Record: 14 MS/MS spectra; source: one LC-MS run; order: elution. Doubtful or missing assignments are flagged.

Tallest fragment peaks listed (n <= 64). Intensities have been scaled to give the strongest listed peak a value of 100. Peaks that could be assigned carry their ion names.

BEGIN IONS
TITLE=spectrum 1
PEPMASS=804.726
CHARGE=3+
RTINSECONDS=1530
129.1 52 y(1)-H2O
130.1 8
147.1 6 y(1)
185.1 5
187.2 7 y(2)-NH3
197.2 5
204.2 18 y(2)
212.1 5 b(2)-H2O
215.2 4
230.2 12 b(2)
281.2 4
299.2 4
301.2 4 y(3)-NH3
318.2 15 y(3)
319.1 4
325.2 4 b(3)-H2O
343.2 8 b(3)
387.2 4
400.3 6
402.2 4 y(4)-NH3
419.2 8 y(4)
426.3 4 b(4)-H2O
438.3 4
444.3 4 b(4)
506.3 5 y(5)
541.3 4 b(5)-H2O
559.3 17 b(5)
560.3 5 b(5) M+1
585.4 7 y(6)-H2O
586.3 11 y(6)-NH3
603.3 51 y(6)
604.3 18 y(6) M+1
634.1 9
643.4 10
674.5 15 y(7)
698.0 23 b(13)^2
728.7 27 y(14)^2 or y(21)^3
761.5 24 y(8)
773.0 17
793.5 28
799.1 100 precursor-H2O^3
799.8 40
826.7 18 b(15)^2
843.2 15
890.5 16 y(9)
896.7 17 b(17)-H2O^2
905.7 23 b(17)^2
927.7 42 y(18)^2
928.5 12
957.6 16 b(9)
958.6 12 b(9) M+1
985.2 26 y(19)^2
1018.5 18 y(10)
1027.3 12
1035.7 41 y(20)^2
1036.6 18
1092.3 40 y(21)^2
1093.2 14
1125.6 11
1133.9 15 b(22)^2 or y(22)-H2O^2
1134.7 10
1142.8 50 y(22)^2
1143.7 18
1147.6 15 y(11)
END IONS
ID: KTLTDGLLDGNHEQESAPSTNGK, 0.99
Intensity explained: 76%
Bonds covered: 17 of 22
Protein's organism: Mus musculus

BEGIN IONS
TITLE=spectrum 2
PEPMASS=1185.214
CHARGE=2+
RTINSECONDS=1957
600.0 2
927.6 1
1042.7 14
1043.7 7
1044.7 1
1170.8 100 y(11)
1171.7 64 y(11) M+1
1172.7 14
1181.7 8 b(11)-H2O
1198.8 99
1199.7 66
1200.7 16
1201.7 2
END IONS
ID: KLIIYLTILAGTALVTHSSVQK, 0.60

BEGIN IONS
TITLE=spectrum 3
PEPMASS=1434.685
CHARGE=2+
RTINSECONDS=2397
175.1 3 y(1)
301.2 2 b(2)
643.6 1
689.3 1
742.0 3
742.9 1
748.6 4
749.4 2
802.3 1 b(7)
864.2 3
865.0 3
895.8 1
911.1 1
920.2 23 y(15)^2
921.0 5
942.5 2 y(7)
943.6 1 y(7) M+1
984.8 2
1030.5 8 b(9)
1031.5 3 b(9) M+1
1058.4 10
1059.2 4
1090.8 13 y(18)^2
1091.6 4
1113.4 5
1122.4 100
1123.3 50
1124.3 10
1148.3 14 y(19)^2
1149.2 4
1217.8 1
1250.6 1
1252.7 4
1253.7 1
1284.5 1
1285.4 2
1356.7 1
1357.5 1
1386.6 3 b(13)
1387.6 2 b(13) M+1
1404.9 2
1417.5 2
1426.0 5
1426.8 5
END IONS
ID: YHSADDILDAGLDQQQRPQYIHER, 0.90
Intensity explained: 24%
Bonds covered: 8 of 23
Protein's organism: Mus musculus

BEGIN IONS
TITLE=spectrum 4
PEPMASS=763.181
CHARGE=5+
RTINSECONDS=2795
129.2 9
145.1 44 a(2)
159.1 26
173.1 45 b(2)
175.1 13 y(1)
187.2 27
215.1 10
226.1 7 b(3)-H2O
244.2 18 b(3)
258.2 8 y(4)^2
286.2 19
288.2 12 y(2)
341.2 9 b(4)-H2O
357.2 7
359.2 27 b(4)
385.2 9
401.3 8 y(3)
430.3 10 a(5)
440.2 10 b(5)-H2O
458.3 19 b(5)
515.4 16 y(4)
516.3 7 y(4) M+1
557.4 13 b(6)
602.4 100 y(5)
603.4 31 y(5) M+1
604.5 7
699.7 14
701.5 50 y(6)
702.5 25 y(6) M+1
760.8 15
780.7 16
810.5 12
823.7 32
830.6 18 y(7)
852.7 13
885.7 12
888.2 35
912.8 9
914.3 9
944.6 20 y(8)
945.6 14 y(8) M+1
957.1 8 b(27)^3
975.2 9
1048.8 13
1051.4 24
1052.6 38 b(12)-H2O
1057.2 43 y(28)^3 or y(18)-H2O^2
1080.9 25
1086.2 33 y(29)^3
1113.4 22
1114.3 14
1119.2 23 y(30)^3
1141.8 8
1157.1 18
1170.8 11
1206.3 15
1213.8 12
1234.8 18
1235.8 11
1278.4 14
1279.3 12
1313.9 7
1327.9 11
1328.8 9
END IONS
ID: TAADVVSPGANSVDRLQRPKEESSEDENEVSNILR, 0.99
Intensity explained: 56%
Bonds covered: 13 of 34
Protein's organism: Mus musculus

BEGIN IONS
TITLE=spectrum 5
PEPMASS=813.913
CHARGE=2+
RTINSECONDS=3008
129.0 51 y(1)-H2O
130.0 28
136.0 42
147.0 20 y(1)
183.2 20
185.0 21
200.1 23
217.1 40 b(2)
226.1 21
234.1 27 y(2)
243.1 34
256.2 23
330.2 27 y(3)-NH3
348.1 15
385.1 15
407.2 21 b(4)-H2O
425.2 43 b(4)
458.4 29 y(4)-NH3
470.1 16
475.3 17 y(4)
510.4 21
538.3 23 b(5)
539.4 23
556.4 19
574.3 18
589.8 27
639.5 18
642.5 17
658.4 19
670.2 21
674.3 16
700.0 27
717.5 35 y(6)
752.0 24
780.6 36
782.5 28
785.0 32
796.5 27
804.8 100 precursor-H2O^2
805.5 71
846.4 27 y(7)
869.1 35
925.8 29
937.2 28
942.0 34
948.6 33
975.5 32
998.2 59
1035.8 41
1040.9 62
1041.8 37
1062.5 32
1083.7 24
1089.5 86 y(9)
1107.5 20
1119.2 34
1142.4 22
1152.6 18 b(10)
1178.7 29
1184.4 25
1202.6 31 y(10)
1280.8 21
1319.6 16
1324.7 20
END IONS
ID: ESAHLGWELEQLSK, 0.99
Intensity explained: 31%
Bonds covered: 8 of 13
Protein's organism: Mus musculus

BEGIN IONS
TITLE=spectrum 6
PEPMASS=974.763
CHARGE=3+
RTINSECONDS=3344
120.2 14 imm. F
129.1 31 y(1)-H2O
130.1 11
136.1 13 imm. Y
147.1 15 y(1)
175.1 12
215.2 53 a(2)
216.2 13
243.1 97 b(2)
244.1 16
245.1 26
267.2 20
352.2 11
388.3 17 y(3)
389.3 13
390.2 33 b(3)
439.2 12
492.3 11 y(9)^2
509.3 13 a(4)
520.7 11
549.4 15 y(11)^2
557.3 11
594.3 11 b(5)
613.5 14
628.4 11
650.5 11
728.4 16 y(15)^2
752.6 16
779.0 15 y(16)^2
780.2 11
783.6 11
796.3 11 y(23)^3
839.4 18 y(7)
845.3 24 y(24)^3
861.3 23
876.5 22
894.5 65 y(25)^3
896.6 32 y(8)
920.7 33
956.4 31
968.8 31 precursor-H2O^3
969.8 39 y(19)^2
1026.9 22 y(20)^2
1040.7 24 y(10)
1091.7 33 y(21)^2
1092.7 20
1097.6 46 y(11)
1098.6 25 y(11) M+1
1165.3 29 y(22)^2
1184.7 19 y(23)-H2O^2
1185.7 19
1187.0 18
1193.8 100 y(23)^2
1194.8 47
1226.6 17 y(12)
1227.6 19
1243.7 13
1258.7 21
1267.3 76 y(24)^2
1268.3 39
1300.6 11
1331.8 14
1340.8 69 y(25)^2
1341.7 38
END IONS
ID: LEFFGFEDHDETGGDEGGSGSSNYKIK, 0.99
Intensity explained: 64%
Bonds covered: 17 of 26
Protein's organism: Mus musculus

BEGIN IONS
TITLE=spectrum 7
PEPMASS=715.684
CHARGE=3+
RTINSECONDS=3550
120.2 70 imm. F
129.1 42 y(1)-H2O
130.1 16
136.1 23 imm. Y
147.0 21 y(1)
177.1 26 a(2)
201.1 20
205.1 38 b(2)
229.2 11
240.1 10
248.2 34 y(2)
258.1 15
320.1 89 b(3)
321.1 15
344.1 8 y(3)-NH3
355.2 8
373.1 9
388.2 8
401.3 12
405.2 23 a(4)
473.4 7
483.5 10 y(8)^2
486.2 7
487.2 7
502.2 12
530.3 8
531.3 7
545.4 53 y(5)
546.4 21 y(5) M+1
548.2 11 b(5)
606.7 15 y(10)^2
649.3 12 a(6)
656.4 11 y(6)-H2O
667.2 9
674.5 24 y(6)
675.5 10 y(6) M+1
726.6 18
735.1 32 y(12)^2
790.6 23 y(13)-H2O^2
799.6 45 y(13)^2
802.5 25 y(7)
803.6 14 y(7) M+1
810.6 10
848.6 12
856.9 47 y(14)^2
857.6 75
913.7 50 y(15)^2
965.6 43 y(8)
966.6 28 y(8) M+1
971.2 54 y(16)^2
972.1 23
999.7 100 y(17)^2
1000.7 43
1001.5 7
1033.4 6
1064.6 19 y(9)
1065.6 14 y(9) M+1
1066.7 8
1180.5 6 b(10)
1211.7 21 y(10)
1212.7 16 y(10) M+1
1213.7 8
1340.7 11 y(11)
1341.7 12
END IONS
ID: FGDLDEQEFVYKEPSITK, 0.99
Intensity explained: 73%
Bonds covered: 15 of 17

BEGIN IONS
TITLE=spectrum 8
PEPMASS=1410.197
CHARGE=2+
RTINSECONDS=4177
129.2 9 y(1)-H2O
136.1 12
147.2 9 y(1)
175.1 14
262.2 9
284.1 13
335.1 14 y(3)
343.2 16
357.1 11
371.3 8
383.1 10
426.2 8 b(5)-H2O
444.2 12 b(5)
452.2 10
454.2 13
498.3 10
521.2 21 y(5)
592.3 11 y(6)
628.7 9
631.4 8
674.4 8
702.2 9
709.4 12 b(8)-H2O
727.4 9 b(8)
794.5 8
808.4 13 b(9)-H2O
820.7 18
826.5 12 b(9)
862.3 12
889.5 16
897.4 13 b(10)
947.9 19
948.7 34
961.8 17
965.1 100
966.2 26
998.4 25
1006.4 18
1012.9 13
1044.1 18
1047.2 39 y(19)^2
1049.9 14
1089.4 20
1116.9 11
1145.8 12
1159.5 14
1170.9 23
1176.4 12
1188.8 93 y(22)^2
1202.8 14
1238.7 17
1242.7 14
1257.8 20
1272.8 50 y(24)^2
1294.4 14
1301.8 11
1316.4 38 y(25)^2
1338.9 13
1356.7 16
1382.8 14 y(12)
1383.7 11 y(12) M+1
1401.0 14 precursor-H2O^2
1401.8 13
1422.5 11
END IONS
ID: STSPAPADVAPAQEDLRTFSWASVTSK, 0.90
Intensity explained: 36%
Bonds covered: 11 of 26
Protein's organism: Mus musculus

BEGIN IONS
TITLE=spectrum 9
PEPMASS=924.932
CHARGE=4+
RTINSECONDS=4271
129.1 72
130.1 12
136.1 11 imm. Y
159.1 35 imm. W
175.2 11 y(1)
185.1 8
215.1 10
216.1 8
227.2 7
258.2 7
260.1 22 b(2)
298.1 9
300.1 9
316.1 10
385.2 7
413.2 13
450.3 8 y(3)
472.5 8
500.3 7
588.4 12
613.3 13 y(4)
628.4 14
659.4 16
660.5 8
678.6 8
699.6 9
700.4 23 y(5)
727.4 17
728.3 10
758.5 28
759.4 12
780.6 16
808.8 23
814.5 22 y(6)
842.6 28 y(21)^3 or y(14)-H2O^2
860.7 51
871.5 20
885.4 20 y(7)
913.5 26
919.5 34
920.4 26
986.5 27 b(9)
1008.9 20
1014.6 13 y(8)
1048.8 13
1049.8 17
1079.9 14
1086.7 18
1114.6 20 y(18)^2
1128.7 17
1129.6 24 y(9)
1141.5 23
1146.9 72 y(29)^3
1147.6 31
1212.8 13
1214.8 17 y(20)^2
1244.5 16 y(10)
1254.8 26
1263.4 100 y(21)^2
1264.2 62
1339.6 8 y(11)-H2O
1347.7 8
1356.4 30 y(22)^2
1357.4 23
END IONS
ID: MKPSDLSQVWPEANQHFSKEIDDEANSYFQR, 0.99
Intensity explained: 39%
Bonds covered: 14 of 30
Protein's organism: Mus musculus

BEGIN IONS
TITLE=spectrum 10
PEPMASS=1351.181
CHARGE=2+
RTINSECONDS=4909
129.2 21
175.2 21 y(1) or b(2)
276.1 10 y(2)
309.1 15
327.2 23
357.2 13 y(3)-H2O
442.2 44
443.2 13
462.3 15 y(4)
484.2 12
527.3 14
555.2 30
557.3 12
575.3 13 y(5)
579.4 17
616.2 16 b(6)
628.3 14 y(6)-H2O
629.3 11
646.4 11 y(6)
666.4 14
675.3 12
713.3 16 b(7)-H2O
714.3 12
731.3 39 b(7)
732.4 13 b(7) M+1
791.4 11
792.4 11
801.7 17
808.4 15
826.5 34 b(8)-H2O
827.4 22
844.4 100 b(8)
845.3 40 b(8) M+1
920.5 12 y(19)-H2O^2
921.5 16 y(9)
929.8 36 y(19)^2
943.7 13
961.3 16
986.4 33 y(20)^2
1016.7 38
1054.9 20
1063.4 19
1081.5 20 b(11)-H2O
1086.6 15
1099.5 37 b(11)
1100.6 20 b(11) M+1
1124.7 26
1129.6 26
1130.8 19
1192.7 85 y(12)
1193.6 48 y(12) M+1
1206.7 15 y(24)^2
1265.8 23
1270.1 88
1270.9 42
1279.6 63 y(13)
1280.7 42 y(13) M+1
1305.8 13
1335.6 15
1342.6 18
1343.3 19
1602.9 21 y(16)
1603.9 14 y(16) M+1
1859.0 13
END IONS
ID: SSDPTQDLPGTPLLSPSSSTSALSVTR, 0.99
Intensity explained: 52%
Bonds covered: 12 of 26
Protein's organism: Mus musculus

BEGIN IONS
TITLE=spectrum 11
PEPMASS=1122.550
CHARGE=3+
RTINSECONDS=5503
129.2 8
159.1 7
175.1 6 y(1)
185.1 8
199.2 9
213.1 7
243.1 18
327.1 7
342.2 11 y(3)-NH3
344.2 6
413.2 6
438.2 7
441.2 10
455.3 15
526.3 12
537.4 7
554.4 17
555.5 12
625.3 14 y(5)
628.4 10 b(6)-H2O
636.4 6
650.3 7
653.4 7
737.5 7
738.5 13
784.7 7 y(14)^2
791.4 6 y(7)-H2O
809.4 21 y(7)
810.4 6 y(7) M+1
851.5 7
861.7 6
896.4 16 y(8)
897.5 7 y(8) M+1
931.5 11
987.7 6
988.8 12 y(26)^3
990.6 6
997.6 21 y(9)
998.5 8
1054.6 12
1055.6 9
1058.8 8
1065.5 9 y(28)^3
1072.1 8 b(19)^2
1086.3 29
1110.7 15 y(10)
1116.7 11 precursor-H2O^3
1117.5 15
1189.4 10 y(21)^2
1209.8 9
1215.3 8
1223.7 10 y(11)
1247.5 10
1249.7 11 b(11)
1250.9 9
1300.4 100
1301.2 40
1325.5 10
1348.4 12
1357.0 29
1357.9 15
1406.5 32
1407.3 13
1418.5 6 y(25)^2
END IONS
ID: TATEKDVEDFIVTSFDSQELLTSPSHELAR, 0.90
Intensity explained: 27%
Bonds covered: 13 of 29
Protein's organism: Mus musculus

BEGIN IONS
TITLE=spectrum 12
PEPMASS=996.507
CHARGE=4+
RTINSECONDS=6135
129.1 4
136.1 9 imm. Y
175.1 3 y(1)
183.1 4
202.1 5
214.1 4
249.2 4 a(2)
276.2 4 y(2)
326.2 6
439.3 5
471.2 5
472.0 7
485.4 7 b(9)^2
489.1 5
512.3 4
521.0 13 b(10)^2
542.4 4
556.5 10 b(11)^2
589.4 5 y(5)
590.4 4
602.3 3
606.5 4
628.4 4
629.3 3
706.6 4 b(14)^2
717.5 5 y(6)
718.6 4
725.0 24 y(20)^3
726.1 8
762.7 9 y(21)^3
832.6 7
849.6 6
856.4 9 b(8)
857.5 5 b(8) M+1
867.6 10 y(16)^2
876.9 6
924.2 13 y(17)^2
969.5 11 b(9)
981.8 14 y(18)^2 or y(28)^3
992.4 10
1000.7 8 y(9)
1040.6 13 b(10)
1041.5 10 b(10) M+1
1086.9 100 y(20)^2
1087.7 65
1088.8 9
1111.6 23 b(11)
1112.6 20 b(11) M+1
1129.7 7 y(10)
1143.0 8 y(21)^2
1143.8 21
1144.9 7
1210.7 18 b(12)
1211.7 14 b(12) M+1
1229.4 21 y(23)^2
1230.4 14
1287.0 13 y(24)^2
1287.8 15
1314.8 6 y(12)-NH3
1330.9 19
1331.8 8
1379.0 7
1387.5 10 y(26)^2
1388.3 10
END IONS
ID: YLLSHGANIAAVNSDGDLPLDLAESDAMEGLLKAEITR, 0.99
Intensity explained: 60%
Bonds covered: 17 of 37
Protein's organism: Mus musculus

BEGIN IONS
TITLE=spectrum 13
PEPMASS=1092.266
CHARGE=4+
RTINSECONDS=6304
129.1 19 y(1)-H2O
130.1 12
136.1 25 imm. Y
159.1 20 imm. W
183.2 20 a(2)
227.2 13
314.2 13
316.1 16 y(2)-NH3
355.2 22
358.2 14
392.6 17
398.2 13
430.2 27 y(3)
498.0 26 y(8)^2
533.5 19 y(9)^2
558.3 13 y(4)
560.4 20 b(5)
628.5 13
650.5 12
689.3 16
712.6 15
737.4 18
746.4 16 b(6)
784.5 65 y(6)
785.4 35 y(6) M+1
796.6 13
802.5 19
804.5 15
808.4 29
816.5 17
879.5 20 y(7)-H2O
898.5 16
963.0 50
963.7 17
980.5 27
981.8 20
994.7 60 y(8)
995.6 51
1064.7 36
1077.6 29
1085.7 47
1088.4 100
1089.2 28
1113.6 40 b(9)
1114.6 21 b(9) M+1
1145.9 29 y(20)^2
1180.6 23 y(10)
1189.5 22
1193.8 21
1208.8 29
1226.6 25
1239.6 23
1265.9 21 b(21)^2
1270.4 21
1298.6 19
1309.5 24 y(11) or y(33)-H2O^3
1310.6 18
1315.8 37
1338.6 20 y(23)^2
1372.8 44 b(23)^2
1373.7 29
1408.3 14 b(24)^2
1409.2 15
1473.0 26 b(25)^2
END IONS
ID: [Gln->pyro-Glu]-QVLVHWGFYPDSYDTWVHSNDVDAEIEDAPIPEKPWK, 0.99
Intensity explained: 41%
Bonds covered: 15 of 36
Protein's organism: Mus musculus

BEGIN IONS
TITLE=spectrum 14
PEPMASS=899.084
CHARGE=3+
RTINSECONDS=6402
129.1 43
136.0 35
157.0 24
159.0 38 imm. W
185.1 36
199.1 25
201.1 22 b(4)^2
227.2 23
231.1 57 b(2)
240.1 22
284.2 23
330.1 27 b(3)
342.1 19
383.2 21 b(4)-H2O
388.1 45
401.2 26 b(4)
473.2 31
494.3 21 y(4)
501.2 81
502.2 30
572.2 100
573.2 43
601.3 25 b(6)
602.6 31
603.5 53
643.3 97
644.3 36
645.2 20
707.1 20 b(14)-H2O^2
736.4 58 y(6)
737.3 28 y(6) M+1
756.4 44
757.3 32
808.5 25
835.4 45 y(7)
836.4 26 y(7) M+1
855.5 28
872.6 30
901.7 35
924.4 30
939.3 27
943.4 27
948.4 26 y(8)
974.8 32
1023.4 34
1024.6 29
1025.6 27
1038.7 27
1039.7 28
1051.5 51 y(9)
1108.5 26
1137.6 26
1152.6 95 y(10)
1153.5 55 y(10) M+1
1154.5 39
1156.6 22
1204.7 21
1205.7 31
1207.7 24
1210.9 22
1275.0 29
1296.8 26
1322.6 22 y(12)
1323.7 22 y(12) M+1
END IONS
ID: TEVAEASSDPWVTGITCLVNQCESR, 0.90
Intensity explained: 31%
Bonds covered: 11 of 24
Protein's organism: Mus musculus

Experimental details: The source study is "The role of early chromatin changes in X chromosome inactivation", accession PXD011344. Sample source (organism): Mus musculus. Sample details: strain: TX1072 female embryonic stem cell line or derived clone; material: embryonic stem cell nuclear extract; extract: anti-FLAG immunoprecipitation, on-bead digest. Protein cleavage by trypsin. Spectra from Orbitrap Fusion, fragmentation method HCD. Fragment m/z values are accurate only to about 0.5.